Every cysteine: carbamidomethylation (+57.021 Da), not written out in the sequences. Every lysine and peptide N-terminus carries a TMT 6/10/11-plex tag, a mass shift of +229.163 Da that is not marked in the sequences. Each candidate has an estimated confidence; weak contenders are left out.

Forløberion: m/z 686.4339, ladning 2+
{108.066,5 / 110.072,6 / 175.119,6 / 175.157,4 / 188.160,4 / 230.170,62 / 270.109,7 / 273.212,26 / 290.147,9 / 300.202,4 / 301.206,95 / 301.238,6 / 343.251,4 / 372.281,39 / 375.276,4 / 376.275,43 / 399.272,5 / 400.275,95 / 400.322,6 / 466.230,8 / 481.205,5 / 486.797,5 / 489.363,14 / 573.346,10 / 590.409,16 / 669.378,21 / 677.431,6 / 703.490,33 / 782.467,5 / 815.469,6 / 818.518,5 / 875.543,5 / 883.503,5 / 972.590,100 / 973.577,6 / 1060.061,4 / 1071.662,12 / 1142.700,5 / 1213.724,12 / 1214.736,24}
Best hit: AVPGDLTLK, probability 99%
Mods: only the fixed ones
Chemical formula: C57[13C]8H112N12[15N]2O17
Monoisotopic mass: 1370.8539 Da
Matched intensity: 81%
From protein: Pseudouridylate synthase 7 homolog (PUS7, A0A8V0Y5Y2)
Organism: Gallus gallus
Precursor neutral mass: 1370.853 Da
Stretches of unproven order: none
Fragment assignments:
972.590: y(7)
400.275: b(2)
301.206: b(1)
230.170: whole tag
376.275: y(1)
372.281: a(2)
703.490: y(4)
273.212: a(1)
669.378: b(5)
590.409: y(3)
489.363: y(2)
1071.662: y(8)
270.109: internal PGD
677.431: parent-H2O++
875.543: y(6)
883.503: b(7)
782.467: b(6)
486.797: y(7)++
818.518: y(5)

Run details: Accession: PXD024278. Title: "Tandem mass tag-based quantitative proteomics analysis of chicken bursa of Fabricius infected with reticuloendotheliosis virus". Derived from Gallus gallus. Conditions of this sample: strain: specific-pathogen-free chicken; material: bursa of Fabricius; fraction: 5. Proteins were cut into peptides with trypsin. Spectra from Q Exactive Plus, fragmentation method HCD.